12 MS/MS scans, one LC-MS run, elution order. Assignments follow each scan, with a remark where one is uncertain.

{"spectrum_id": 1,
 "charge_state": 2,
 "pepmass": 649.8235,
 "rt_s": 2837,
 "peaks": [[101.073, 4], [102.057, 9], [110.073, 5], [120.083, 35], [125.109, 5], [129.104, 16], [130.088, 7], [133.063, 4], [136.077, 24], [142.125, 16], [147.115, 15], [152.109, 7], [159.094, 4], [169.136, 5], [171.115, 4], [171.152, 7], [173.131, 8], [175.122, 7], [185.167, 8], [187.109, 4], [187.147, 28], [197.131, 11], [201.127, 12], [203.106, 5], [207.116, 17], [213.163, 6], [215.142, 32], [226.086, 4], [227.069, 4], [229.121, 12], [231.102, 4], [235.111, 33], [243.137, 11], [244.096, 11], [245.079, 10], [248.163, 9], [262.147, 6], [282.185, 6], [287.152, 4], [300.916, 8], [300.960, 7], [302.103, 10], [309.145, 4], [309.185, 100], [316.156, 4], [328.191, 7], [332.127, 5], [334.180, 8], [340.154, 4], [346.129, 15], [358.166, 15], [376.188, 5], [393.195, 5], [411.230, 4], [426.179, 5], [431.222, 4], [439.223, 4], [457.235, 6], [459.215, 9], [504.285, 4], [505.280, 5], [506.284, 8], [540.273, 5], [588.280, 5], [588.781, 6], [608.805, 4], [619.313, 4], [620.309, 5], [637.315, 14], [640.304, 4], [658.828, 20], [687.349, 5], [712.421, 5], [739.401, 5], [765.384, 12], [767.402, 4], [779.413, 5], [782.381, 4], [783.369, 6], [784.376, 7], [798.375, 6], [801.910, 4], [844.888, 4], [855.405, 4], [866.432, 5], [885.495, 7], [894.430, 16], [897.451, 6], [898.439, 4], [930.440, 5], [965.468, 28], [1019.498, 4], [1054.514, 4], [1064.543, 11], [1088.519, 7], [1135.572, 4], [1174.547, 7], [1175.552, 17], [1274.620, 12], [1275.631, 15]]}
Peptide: YAVAEQMLMSR
Confidence in the match: 0.99
Annotation: y1 175.122; y3 393.195; y4 506.284; y5 637.315; y6 765.384; y7 894.430; y8 965.468; y9 1064.543; y10 1135.572; b2 235.111; b3 334.180; y5-18 619.313; b9-18 1019.498; a2 207.116; Q immonium 101.073; E immonium 102.057; Y immonium 136.077

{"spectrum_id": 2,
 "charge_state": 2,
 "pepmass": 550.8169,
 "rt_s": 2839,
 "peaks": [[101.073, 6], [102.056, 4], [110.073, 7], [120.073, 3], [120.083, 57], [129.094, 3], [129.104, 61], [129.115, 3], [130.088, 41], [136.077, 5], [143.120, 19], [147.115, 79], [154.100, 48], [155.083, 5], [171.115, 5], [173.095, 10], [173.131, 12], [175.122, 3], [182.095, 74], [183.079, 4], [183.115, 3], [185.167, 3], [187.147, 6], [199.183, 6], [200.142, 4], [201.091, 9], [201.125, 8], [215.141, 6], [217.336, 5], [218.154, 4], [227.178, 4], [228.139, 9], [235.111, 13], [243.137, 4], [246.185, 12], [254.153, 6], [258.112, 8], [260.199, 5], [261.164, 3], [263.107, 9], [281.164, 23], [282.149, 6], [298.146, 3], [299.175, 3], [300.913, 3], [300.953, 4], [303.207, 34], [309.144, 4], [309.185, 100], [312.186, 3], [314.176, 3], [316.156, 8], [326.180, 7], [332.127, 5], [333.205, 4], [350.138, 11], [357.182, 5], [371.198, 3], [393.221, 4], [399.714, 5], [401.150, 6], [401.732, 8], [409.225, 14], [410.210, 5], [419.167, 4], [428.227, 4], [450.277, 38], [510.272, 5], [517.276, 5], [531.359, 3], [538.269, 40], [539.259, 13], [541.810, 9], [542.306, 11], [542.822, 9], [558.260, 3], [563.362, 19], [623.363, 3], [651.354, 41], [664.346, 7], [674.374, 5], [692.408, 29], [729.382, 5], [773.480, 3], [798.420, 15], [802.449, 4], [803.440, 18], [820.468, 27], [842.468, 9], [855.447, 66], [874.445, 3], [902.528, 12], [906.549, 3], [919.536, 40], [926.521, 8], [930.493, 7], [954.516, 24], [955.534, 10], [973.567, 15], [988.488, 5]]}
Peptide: no confident match

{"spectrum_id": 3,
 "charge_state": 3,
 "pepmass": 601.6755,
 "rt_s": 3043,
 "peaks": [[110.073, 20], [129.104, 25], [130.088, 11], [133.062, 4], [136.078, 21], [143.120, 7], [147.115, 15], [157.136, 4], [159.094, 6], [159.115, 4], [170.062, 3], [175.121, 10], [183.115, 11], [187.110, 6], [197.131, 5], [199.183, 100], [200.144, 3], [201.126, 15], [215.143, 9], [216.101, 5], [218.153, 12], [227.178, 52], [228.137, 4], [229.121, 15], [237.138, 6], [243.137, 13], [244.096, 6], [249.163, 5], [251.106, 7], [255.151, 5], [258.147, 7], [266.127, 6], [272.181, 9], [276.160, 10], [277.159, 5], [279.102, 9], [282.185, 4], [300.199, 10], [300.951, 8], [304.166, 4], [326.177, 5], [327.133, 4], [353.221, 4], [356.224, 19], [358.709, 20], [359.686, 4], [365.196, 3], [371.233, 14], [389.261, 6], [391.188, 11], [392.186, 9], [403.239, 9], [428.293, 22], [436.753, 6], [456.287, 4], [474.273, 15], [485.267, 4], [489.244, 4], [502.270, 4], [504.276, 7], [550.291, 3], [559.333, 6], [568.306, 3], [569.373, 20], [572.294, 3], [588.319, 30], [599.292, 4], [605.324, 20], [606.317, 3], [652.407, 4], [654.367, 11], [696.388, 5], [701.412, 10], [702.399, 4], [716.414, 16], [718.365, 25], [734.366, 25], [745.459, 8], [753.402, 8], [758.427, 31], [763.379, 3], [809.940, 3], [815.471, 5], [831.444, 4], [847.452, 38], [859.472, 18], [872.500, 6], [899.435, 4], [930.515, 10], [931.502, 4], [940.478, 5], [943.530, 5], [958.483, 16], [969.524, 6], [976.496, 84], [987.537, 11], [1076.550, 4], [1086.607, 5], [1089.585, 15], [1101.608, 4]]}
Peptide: KVDLIM[Oxidation]VGATGLNAVER at M+1
Confidence in the match: 0.99
Annotation: y1 175.121; y2 304.166; y3 403.239; y4 474.273; y5 588.319; y6 701.412; y7 758.427; y8 859.472; y9 930.515; y10 987.537; y11 1086.607; b4 456.287; b5 569.373; b6 716.414; b6^2 358.709; b7 815.471; b8 872.500; b8^2 436.753; b9 943.530; b11 1101.608; y10-18 969.524; y10-18^2 485.267; b3-17 326.177; b6-64 652.407; a4 428.293; internal VGA 228.137; internal DLIM[Oxidation] 489.244

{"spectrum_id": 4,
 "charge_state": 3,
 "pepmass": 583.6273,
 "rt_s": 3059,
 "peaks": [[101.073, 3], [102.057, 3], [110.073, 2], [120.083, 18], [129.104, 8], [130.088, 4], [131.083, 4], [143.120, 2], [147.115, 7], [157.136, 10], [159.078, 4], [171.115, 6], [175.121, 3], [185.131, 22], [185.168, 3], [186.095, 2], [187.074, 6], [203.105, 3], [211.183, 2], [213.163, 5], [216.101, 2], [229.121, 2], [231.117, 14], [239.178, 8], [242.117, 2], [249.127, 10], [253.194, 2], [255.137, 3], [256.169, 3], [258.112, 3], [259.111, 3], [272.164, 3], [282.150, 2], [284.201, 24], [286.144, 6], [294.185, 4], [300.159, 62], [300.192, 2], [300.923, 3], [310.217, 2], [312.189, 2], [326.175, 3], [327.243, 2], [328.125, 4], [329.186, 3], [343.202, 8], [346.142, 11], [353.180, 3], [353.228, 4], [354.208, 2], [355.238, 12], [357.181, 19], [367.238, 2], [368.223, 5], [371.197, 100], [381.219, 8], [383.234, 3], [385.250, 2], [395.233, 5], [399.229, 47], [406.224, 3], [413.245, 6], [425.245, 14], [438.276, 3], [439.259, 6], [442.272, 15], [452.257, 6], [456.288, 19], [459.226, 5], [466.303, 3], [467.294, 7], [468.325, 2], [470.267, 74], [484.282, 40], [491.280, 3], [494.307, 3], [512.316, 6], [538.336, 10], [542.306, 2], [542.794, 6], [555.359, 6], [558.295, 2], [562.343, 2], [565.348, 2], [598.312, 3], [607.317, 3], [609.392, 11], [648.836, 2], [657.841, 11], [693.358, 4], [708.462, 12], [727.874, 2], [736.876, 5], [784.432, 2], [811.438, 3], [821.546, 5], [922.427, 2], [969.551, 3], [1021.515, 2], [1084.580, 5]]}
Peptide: EFSATEN[Deamidated]GKELFTFK
Confidence in the match: 0.90
Annotation: y1 147.115; y2 294.185; y3 395.233; y4 542.306; y6 784.432; y8 969.551; y9 1084.580; y9^2 542.794; y10^2 607.317; y11^2 657.841; y12^2 693.358; y13^2 736.876; y1-18 129.104; y1-17 130.088; y10-18^2 598.312; y11-18^2 648.836; y13-18^2 727.874; b2-18 259.111; b3-18 346.142; a1 102.057; a2 249.127; F immonium 120.083

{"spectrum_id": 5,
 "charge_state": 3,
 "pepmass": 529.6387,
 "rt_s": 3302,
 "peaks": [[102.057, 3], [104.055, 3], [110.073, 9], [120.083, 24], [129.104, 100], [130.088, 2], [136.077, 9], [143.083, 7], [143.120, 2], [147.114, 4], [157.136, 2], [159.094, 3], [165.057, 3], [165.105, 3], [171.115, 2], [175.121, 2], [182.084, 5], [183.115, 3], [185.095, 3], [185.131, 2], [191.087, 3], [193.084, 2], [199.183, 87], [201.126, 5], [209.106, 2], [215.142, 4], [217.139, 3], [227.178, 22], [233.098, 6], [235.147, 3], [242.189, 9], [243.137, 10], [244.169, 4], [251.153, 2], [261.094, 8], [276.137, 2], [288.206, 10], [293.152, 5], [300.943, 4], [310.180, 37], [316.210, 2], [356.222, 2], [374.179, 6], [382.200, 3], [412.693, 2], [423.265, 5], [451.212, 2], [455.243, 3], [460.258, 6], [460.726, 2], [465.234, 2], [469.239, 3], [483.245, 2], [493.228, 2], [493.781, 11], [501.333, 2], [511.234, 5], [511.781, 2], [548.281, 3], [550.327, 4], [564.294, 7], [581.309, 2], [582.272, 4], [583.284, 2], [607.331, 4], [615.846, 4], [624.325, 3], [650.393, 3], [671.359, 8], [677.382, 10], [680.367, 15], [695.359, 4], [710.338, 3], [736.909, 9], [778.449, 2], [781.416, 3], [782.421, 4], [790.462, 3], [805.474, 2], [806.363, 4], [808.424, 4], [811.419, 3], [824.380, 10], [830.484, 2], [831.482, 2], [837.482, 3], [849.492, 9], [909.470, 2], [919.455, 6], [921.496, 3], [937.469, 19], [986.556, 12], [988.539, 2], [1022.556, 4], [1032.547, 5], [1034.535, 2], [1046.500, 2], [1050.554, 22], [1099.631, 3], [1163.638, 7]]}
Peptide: LLEMIHAQNLLKY at M+1
Confidence in the match: 0.99
Annotation: y1 182.084; y2 310.180; y3 423.265; y5 650.393; y6 778.449; y7 849.492; y8 986.556; y8^2 493.781; y9 1099.631; y9^2 550.327; y10^2 615.846; y11^2 680.367; y12^2 736.909; b2 227.178; b3 356.222; b9 1050.554; b10 1163.638; y2-17 293.152; y10-17^2 607.331; y11-18^2 671.359; b9-18 1032.547; a2 199.183; a9 1022.556; internal HA 209.106; internal LE-28 215.142; internal EM-28 233.098; internal LK 242.189; internal LE 243.137; internal IH 251.153; internal EM 261.094; internal LEM 374.179; internal HAQN 451.212; E immonium 102.057; M immonium 104.055; H immonium 110.073; Y immonium 136.077

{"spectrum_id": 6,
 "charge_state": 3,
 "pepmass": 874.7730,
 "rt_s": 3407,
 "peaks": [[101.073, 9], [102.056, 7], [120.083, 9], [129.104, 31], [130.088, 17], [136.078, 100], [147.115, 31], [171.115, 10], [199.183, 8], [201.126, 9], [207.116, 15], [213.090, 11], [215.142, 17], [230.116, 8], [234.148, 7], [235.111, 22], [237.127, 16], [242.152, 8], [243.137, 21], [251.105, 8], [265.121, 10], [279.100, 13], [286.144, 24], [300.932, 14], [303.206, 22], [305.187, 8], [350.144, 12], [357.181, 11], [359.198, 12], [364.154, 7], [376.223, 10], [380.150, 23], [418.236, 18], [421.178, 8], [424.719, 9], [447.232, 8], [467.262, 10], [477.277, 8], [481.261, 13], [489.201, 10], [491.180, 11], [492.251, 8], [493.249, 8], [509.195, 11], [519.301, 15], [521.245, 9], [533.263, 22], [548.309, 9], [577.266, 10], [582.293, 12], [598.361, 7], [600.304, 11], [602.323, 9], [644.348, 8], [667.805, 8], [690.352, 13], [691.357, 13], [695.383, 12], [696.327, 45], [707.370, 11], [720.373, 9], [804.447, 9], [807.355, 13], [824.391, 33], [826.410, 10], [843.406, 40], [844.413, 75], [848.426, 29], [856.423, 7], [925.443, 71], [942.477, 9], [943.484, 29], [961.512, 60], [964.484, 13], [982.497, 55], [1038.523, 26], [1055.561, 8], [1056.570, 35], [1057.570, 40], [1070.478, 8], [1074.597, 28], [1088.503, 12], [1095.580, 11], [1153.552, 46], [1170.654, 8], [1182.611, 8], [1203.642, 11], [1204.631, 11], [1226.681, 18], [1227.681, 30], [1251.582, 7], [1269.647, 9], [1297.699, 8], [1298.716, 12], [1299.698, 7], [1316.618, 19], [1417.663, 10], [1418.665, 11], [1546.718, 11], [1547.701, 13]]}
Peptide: YAEKLDQLIETYDLTQYDDGVK at M+2
Confidence in the match: 0.99
Annotation: y1 147.115; y3 303.206; y4 418.236; y5 533.263; y6 696.327; y7 824.391; y8 925.443; y9 1038.523; y10 1153.552; y11 1316.618; y12 1417.663; y13 1546.718; b2 235.111; b3 364.154; b4 492.251; b6 720.373; b7 848.426; b7^2 424.719; b8 961.512; b8^2 481.261; b9 1074.597; b10 1203.642; b10^2 602.323; y1-18 129.104; y1-17 130.088; y7-17 807.355; b9-17 1057.570; a2 207.116; internal LT 215.142; internal TQ 230.116; internal TY-28 237.127; internal QL 242.152; internal IE 243.137; internal YD-28 251.105; internal TY 265.121; internal YD 279.100; internal LDQ 357.181; internal TYD 380.150; internal ETYD 509.195; Q immonium 101.073; E immonium 102.056; Y immonium 136.078; y12 iso1 1418.665

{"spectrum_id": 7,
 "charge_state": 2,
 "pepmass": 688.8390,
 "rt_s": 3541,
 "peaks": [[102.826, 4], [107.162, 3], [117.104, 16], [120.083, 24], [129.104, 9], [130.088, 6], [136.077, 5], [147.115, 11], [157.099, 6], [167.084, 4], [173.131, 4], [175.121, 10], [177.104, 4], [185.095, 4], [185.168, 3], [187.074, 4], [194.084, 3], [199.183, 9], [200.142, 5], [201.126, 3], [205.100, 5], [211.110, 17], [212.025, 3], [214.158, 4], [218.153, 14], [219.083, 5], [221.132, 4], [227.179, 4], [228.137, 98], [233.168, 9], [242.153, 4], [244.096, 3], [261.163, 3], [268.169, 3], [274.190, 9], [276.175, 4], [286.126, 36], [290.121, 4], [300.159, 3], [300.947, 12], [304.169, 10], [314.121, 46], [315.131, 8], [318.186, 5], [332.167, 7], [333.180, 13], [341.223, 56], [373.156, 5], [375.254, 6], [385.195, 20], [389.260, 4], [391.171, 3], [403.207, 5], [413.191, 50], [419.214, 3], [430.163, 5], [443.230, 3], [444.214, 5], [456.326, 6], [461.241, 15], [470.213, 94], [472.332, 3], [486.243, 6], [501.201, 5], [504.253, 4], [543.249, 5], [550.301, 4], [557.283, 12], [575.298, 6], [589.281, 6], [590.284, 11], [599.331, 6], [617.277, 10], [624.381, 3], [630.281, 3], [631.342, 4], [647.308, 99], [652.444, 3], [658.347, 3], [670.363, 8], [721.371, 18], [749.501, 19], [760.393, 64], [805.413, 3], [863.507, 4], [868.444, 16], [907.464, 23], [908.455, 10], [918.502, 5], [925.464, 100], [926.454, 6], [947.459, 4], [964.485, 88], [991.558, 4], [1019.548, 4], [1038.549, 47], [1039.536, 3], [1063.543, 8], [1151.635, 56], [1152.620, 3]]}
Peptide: C[Pyro-carbamidomethyl]GIVGFIGEQDAK
Confidence in the match: 0.70
Annotation: y1 147.115; y2 218.153; y3 333.180; y4 461.241; y5 590.284; y6 647.308; y7 760.393; y8 907.464; y9 964.485; b3 314.121; b4 413.191; b5 470.213; b6 617.277; y1-18 129.104; y1-17 130.088; y2-18 200.142; y2-17 201.126; y4-18 443.230; y4-17 444.214; y6-17 630.281; y9-17 947.459; a3 286.126; a4 385.195; internal VG 157.099; internal GF-28 177.104; internal GE 187.074; internal GF 205.100; internal FI-28 233.168; internal QD 244.096; internal FI 261.163; internal IGE 300.159; internal VGF 304.169; internal GEQ 315.131; internal GFI 318.186; internal GEQD 430.163; F immonium 120.083

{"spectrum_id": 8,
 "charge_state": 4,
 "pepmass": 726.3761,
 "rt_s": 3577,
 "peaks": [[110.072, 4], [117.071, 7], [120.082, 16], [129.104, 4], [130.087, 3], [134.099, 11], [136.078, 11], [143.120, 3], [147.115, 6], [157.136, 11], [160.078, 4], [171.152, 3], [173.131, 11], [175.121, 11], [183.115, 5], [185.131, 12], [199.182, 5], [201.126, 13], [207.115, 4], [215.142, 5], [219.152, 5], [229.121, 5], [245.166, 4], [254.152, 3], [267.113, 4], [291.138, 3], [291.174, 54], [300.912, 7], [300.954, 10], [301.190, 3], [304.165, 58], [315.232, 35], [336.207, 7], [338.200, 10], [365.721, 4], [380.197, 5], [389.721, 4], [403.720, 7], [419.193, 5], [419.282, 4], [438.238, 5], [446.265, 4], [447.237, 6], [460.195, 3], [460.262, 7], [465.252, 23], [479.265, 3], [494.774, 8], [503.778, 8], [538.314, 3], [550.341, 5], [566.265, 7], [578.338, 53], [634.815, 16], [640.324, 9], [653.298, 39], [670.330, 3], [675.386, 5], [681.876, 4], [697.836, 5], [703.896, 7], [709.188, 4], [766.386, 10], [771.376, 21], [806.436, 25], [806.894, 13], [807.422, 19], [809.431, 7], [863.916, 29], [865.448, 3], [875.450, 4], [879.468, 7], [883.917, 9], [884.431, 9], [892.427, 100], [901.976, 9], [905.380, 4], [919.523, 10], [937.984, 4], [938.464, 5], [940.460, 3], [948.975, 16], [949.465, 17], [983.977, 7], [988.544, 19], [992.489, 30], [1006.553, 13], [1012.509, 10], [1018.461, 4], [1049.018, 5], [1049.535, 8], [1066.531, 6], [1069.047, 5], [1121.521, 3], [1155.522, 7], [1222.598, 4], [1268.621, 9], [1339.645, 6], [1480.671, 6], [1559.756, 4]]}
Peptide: VVHEIPM[Oxidation]LSLGNAFNKNDLLDFDQ[Deamidated]R
Confidence in the match: 0.90
Annotation: y1 175.121; y2 304.165; y3 419.193; y4 566.265; y15^2 884.431; b3 336.207; b4 465.252; b5 578.338; b6 675.386; b6^2 338.200; b4-18 447.237; a2 171.152; a5 550.341; internal HEI 380.197; internal VHEI 479.265; H immonium 110.072; F immonium 120.082

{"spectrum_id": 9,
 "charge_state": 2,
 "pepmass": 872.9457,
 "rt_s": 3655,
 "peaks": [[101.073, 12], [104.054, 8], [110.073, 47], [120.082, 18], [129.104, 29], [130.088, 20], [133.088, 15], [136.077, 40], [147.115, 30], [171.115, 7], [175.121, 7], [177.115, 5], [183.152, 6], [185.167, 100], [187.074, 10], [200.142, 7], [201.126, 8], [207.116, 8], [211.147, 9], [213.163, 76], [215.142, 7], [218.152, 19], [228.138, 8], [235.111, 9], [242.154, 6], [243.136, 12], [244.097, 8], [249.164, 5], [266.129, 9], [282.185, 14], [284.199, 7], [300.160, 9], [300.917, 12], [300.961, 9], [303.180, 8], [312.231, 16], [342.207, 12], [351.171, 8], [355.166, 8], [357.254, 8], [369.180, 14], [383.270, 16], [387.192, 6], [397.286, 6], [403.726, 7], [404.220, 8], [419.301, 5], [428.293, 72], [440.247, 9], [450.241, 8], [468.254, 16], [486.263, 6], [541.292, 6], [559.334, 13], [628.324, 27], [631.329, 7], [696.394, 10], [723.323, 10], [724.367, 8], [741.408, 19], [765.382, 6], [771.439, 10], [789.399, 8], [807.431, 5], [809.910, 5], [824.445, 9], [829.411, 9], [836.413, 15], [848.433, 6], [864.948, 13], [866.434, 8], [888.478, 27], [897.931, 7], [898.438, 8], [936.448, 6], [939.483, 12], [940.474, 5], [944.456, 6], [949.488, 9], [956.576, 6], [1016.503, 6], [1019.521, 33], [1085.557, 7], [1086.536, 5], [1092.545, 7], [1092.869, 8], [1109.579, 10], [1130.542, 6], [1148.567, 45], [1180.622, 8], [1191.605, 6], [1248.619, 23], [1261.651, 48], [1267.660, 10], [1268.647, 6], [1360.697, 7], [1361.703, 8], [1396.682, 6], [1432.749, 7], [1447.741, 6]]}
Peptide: not identified

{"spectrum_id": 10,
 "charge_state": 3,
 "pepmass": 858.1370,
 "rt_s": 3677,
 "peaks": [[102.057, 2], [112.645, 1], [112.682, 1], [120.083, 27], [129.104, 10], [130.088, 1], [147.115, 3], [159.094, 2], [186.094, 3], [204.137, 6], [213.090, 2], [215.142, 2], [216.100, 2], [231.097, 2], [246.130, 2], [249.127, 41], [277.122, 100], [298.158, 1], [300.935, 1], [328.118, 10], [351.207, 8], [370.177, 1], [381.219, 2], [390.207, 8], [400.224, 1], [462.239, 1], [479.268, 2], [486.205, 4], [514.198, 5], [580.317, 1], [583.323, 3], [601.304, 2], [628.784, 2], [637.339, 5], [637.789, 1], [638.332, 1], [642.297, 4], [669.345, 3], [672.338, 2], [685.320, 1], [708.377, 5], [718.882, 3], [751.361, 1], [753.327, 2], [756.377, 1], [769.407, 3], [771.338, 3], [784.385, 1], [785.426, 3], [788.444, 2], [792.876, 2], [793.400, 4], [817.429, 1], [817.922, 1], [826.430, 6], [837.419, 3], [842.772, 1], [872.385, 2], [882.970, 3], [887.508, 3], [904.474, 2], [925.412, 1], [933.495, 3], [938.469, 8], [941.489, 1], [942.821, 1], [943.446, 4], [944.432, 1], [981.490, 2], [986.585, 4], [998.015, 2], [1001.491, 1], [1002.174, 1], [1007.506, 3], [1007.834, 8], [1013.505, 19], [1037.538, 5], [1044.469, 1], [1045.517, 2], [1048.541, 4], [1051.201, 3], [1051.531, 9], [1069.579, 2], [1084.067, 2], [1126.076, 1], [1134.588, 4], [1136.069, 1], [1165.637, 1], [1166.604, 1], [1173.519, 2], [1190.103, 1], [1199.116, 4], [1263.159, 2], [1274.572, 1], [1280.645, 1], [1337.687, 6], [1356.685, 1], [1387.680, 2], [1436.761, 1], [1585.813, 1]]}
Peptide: LGDKINFVVPTGNFGNILAGYYAK at M+1
Confidence in the match: 0.90
Annotation: y1 147.115; y3 381.219; y5 601.304; y6 672.338; y7 785.426; y10 1069.579; y15 1585.813; y15^2 793.400; b7 788.444; b8 887.508; b9 986.585; y1-18 129.104; y1-17 130.088; F immonium 120.083

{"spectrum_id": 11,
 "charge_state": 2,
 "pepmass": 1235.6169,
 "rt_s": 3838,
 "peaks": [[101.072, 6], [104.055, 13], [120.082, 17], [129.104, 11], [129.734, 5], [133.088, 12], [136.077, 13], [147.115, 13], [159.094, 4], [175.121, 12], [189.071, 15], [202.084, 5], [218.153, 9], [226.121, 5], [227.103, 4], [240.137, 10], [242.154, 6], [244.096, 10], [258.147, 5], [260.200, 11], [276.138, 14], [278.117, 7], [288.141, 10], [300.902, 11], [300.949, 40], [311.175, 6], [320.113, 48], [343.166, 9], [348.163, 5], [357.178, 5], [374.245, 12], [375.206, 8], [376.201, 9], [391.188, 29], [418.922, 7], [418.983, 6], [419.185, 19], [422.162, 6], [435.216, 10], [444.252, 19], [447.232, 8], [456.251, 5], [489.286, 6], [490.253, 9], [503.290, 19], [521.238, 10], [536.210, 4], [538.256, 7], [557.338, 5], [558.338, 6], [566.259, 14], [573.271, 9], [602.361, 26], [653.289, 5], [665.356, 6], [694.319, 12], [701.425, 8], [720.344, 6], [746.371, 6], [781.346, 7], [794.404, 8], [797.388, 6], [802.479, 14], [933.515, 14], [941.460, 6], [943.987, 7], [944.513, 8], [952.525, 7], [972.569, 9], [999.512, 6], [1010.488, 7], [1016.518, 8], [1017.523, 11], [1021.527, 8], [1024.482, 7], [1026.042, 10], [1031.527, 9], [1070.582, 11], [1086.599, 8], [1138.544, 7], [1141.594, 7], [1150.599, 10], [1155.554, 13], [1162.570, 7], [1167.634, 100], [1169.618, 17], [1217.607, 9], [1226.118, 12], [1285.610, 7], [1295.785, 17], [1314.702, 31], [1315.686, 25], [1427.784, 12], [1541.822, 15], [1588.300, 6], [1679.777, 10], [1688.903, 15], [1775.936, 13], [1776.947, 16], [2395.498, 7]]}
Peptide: MGMVFQSFNLFPHMTVVENLK at M+1
Confidence in the match: 0.90
Annotation: y1 147.115; y2 260.200; y3 374.245; y4 503.290; y5 602.361; y6 701.425; y7 802.479; y8 933.515; y9 1070.582; y10 1167.634; y11 1314.702; y12 1427.784; y13 1541.822; y14 1688.903; y15 1775.936; y17^2 1026.042; y20^2 1169.618; b2 189.071; b3 320.113; b4 419.185; b5 566.259; b6 694.319; b7 781.346; b10 1155.554; y1-18 129.104; y10-17 1150.599; y16-17^2 943.987; y17-17^2 1017.523; a4 391.188; a5 538.256; precursor-18^2 1226.118; internal EN 244.096; internal FQ 276.138; internal GMV 288.141; internal VEN 343.166; internal VFQ 375.206; internal VENL 456.251; internal PHMTVV 665.356; Q immonium 101.072; M immonium 104.055; F immonium 120.082; y15 iso1 1776.947

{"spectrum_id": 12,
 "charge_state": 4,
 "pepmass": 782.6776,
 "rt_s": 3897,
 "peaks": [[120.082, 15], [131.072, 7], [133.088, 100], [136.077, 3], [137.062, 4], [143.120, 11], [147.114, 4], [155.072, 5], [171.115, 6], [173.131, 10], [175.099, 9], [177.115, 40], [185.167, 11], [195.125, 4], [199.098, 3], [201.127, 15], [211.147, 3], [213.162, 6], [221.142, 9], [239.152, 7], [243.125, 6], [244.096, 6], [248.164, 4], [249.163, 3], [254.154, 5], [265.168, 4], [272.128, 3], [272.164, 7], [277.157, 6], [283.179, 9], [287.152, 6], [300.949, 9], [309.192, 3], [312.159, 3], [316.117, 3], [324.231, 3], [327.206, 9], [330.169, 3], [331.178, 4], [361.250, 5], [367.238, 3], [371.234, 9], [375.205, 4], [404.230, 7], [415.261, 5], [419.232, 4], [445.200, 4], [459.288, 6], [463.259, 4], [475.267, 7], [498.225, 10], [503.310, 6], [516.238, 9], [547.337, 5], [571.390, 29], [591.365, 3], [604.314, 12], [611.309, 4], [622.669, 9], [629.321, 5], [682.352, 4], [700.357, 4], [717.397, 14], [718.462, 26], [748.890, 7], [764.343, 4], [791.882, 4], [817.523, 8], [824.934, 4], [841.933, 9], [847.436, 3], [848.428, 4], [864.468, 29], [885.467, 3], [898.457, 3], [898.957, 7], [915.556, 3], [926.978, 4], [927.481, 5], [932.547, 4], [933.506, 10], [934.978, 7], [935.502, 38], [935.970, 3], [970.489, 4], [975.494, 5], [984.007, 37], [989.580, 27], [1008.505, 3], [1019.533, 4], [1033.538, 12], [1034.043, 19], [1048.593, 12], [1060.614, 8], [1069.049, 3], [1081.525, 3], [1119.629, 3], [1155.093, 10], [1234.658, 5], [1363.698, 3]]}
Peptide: GLTLAEVWEQHREVFGNVAGDVFPLLTK at M+2
Confidence in the match: 0.99
Annotation: y1 147.114; y2 248.164; y3 361.250; y5 571.390; y6 718.462; y7 817.523; y8 932.547; y9 989.580; y10 1060.614; b2 171.115; b3 272.164; b14^2 824.934; b15^2 898.457; b16^2 926.978; b17^2 984.007; b18^2 1033.538; b19^2 1069.049; b21^2 1155.093; b3-18 254.154; b4-18 367.238; b17-17^2 975.494; a2 143.120; internal AGD 244.096; internal GDV 272.128; internal PLL 324.231; F immonium 120.082; b15^2 iso1 898.957; b16^2 iso1 927.481; b18^2 iso1 1034.043

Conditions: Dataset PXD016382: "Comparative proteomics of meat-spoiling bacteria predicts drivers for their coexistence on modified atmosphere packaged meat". Experimental condition: material: bacterial cells; medium: meat simulation medium; time: exponential growth phase. Peptides were produced with trypsin as the protease. MS instrument: Q Exactive HF-X | fragmentation: HCD.